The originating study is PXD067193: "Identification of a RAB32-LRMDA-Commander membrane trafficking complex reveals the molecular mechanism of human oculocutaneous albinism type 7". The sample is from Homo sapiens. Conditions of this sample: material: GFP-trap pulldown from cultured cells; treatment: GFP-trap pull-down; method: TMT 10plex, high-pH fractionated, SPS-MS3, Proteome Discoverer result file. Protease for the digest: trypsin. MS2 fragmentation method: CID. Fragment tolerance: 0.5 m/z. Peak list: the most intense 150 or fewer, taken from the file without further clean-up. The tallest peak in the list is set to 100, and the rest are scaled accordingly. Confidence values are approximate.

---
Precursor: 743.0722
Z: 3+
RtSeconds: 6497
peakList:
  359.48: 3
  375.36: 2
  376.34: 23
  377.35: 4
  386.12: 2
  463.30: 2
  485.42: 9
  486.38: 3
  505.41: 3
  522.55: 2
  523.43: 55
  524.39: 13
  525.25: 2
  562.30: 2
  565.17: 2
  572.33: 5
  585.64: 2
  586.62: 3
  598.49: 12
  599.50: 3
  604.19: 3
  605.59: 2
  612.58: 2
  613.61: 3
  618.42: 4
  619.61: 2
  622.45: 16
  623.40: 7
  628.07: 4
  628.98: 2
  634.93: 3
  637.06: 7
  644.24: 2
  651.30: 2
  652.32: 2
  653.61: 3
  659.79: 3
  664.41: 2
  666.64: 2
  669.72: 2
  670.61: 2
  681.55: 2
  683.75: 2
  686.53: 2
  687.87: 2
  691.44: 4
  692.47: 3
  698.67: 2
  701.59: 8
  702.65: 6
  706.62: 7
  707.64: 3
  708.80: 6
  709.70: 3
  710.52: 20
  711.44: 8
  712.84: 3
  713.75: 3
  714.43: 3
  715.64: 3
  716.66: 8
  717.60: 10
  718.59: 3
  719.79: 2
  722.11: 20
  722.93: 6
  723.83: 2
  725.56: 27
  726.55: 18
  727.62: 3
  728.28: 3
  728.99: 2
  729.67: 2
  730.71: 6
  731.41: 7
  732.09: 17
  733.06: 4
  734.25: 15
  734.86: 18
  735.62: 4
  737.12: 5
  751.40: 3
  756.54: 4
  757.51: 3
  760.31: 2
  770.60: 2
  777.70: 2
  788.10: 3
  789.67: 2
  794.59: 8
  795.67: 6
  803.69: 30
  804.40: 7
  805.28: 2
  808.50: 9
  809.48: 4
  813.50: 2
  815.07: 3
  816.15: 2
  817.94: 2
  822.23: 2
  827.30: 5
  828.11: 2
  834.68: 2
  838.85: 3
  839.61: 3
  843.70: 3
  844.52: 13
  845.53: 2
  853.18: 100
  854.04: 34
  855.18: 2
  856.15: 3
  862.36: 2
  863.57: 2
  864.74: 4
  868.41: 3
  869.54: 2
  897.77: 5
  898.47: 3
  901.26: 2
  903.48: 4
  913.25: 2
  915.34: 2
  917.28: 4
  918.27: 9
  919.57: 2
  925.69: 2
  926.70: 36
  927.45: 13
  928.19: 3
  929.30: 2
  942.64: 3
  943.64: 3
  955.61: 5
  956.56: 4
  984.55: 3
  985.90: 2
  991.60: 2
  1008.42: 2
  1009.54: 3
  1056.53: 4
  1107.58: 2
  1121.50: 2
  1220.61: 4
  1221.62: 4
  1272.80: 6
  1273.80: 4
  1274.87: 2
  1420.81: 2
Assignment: [TMT6plex]-GVVIGTGENSEFGEVFK[TMT6plex], confident
PTMs: a TMT 6/10/11-plex tag on the N-terminus and a TMT 6/10/11-plex tag on K17
Formula: C95[13C]8H161N21[15N]2O31
Monoisotopic mass: 2226.1938 Da
Matched intensity: 40%
Cleavages seen: 9 of 16
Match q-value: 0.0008
Protein's organism: Homo sapiens
Peak identities:
376.34	y1 +K[TMT6plex]
523.43	y2 +F
622.45	y3 +V
808.50	y5 +GE
955.61	y6 +F
485.42	b3 +[TMT6plex]-GVV
598.49	b4 +I
756.54	b6 +GT
942.64	b8 +GE
1272.80	b11 +NSE
710.52	b12²⁺ +F
803.69	b14²⁺ +GE
853.18	b15²⁺ +V
926.70	b16²⁺ +F
505.41	y2-H2O
377.35	y1 M+1
486.38	b3 M+1
524.39	y2 M+1
599.50	b4 M+1
623.40	y3 M+1
757.51	b6 M+1
809.48	y5 M+1
1273.80	b11 M+1